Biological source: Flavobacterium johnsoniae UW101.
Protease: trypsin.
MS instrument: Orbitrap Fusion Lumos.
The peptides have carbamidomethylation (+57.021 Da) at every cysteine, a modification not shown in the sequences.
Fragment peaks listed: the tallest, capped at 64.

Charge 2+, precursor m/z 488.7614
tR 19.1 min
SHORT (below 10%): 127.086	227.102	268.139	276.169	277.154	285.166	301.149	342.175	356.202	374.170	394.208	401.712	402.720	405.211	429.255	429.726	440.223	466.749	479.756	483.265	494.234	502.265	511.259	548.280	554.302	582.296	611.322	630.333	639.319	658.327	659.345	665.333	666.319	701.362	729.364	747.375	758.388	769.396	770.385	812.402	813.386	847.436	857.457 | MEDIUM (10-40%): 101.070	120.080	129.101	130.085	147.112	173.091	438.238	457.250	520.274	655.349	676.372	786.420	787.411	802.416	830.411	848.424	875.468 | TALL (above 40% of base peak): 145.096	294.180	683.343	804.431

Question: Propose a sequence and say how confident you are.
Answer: TAQRPEFK (prob. 0.99)

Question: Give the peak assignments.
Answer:
* 101.070 = Q immonium
* 120.080 = F immonium
* 129.101 = y1-H2O
* 130.085 = y1-NH3
* 145.096 = a2
* 147.112 = y1
* 173.091 = b2
* 227.102 = internal-PE
* 276.169 = y2-H2O
* 277.154 = y2-NH3
* 285.166 = internal-QR
* 294.180 = y2
* 301.149 = b3
* 342.175 = b6^2
* 356.202 = internal-AQR
* 374.170 = internal-PEF
* 394.208 = y6-NH3^2
* 402.720 = y6^2
* 405.211 = y3-H2O
* 429.255 = a4
* 429.726 = y7-NH3^2
* 438.238 = y7^2
* 440.223 = b4-NH3
* 457.250 = b4
* 479.756 = precursor-H2O^2
* 502.265 = y4-H2O
* 511.259 = internal-QRPE
* 520.274 = y4
* 554.302 = b5
* 655.349 = a6
* 659.345 = y5-NH3
* 665.333 = b6-H2O
* 666.319 = b6-NH3
* 676.372 = y5
* 683.343 = b6
* 786.420 = y6-H2O
* 787.411 = y6-NH3
* 802.416 = a7
* 804.431 = y6
* 812.402 = b7-H2O
* 813.386 = b7-NH3
* 830.411 = b7
* 857.457 = y7-H2O
* 875.468 = y7

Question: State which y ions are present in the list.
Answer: y1, y2, y4, y5, y6 and y7.

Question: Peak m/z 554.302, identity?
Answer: The annotation at m/z 554.302 is b5, which stands for the first 5 residues (TAQRP), charge 1+.

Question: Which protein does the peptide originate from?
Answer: Aldehyde dehydrogenase (Fjoh_2967, A5FFM7), residues 4 to 11.